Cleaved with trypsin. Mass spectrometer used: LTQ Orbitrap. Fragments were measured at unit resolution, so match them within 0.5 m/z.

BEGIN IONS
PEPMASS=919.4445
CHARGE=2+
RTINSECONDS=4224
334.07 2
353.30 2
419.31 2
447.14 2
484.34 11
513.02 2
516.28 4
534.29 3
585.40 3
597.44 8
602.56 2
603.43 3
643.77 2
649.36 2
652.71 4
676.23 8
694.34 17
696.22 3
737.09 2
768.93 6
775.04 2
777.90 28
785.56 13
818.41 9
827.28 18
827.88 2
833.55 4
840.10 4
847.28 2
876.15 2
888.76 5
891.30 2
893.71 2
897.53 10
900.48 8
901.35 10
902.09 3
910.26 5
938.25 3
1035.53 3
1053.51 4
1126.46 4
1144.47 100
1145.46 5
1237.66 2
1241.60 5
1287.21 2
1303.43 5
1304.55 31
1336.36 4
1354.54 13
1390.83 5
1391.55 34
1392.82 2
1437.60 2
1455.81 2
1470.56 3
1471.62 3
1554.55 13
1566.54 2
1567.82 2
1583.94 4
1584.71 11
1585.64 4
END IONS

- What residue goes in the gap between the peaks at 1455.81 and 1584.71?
  Observed difference: 128.90. Matching residue: glutamate (E). Residue mass: 129.04.

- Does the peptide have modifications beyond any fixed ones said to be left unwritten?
  Yes, the peptide carries carbamidomethylation on C6 and a heavy SILAC label on K16.

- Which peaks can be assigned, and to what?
  484.34 → y4
597.44 → y5
785.56 → y7
900.48 → y8
1144.47 → y10
1304.55 → y11
652.71 → y11 2+
1391.55 → y12
1554.55 → y13
777.90 → y13 2+
827.28 → y14 2+
447.14 → b4
534.29 → b5
694.34 → b6
1053.51 → b9
1241.60 → b11
1354.54 → b12
1455.81 → b13
1584.71 → b14
1126.46 → y10-H2O
818.41 → y14-H2O 2+
516.28 → b5-H2O
676.23 → b6-H2O
1035.53 → b9-H2O
1437.60 → b13-H2O
419.31 → a4
1145.46 → y10 iso1
1585.64 → b14 iso1

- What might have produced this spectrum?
  1. IAVYSC(cam)PFDGMITETK(+6), 99%

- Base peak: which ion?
  At m/z 1144.47 the ion is y10, which denotes the last 10 residues (PFDGMITETK), charge 1+.

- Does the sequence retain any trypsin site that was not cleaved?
  Missed cleavages: none.

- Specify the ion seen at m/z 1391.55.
  m/z 1391.55 is due to y12, that is, the last 12 residues (SCPFDGMITETK), charge 1+.

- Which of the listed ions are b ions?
  b4, b5, b6, b9, b11, b12, b13 and b14.